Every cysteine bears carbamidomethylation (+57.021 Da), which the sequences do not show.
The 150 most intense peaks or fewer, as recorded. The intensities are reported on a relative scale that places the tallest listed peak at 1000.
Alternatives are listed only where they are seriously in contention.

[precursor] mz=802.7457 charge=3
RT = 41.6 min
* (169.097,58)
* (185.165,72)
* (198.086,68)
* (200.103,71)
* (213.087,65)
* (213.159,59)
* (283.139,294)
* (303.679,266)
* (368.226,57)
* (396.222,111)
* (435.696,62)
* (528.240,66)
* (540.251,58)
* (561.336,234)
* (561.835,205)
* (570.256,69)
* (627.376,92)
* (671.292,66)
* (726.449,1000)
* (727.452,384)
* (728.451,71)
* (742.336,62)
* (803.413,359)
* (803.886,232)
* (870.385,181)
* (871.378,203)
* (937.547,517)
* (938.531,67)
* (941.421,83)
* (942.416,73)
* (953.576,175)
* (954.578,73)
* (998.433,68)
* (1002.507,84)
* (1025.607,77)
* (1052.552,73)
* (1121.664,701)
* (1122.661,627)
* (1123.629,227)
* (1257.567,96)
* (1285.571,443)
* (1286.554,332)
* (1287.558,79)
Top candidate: GGGRPDMAQAGGTEPANLPAALAGVK (90%)
Modified residues: none
Chemical formula: C101H168N32O34S
Calculated mass: 2405.2121 Da
Precursor mass error: +1.3 ppm
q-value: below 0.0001
Protein: Alanine--tRNA ligase (alaS, A0AB73G7I2)
Position in protein: 842-867
Neutral mass: 2405.215 Da
Interpreted peaks: 726.449 [y8+] | 953.576 [y10+] | 1121.664 [y12+] | 561.336 [y12++] | 540.251 [b6+] | 671.292 [b7+] | 742.336 [b8+] | 870.385 [b9+] | 435.696 [b9++] | 941.421 [b10+] | 528.240 [b12++] | 169.097 [int. PA] | 200.103 [int. AQ] | 213.087 [int. PD] | 283.139 [int. PAN] | 396.222 [int. PANL] | 561.835 [y12++ isotope] | 727.452 [y8+ isotope] | 728.451 [y8+ 2nd isotope] | 954.578 [y10+ isotope] | 1122.661 [y12+ isotope]

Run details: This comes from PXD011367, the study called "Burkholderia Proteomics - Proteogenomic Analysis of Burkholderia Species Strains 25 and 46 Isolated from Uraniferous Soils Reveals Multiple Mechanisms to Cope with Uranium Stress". The analysed material came from Burkholderia sp. H5.7(2011). Recorded for this sample: strain: SRS-46; genome: SAMN08567954; material: cells; treatment: untreated (no uranium); dose: 0 µM uranium; time: 1 day; medium: 4 M medium with 0.04% yeast extract. Peptides were generated by digestion with trypsin. Acquired on Q Exactive.